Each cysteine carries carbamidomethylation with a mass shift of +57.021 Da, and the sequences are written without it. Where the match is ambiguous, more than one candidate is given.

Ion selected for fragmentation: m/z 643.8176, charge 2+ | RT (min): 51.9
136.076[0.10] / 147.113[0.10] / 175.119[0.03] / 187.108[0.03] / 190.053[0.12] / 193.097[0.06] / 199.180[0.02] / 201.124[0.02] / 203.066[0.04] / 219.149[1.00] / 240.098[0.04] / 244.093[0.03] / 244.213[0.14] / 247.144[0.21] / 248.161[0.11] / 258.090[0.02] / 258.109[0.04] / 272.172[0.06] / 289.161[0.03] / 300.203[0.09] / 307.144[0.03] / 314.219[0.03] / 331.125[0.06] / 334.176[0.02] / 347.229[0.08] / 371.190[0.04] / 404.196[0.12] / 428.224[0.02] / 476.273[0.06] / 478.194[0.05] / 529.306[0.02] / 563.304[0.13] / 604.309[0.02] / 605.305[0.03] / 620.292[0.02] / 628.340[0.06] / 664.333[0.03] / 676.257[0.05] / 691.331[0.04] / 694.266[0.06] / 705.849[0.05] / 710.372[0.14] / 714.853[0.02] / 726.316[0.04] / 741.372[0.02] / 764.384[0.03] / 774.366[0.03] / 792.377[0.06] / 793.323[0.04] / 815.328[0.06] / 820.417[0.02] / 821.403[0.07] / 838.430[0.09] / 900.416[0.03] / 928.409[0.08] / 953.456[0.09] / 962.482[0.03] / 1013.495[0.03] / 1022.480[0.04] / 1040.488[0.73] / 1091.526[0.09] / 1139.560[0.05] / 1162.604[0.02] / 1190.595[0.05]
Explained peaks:
147.113: y1 +K
248.161: y2 +T
347.229: y3 +V
476.273: y4 +E
563.304: y5 +S
710.372: y6 +F
838.430: y7 +Q
953.456: y8 +D
1040.488: y9 +S
1139.560: y10 +V
247.144: b2 +FV
334.176: b3 +S
820.417: y7-H2O
821.403: y7-NH3
1022.480: y9-H2O
219.149: a2
187.108: int. VS
201.124: int. VT
203.066: int. SD
244.093: int. DQ
331.125: int. SDQ
478.194: int. SDQF
ID: FVSDQFSEVTK
Est. probability: 99%
PTMs: none
Calculated monoisotopic mass: 1285.6190 Da
Mass error: +1.3 ppm
Bond coverage: 10 of 10
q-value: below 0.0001
Species: Entamoeba histolytica
Observed mass: 1285.621 Da

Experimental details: Taxonomy: Entamoeba histolytica HM-1:IMSS. Sample details: strain: HM-1:IMSS; material: trophozoites; genotype: empty vector (pEhEx-HA mock); treatment: DSP crosslinking; medium: BIS medium; extract: anti-HA co-immunoprecipitation eluate. enzyme=trypsin. MS used: Orbitrap Fusion Lumos.